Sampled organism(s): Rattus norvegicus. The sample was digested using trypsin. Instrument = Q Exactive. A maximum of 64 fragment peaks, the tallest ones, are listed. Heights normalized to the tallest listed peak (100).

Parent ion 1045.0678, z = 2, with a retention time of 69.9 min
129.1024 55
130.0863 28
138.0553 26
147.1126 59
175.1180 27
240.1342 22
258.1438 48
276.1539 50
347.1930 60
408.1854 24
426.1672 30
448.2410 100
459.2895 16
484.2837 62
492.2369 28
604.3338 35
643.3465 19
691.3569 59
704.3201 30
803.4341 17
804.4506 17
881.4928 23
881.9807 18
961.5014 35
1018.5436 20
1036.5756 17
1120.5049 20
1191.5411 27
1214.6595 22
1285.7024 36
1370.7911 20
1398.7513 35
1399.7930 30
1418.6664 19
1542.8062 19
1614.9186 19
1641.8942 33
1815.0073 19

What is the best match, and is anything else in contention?
VLDRPGPPEGPVAISGVTAEK
Reliability: 99%

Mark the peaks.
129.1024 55 y_1-H2O+
130.0863 28 y_1-NH3+
138.0553 26 unassigned
147.1126 59 y_1+
175.1180 27 unassigned
240.1342 22 unassigned
258.1438 48 y_2-H2O+
276.1539 50 y_2+
347.1930 60 y_3+
408.1854 24 unassigned
426.1672 30 unassigned
448.2410 100 y_4+
459.2895 16 unassigned
484.2837 62 b_4+
492.2369 28 unassigned
604.3338 35 y_6+
643.3465 19 b_13++
691.3569 59 y_7+
704.3201 30 unassigned
803.4341 17 y_17++
804.4506 17 y_8+
881.4928 23 y_18++
881.9807 18 unassigned
961.5014 35 b_9+
1018.5436 20 b_10+
1036.5756 17 unassigned
1120.5049 20 unassigned
1191.5411 27 unassigned
1214.6595 22 b_12+
1285.7024 36 b_13+
1370.7911 20 unassigned
1398.7513 35 b_14+
1399.7930 30 unassigned
1418.6664 19 unassigned
1542.8062 19 b_16+
1614.9186 19 unassigned
1641.8942 33 b_17+
1815.0073 19 unassigned

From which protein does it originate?
Titin (Ttn, A0A8I5ZUN3), residues 22958 to 22978.

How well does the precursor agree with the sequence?
Error -0.2 ppm vs. calculated m/z 1045.0680.

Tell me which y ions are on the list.
y1, y2, y3, y4, y6, y7, y8, y17 and y18.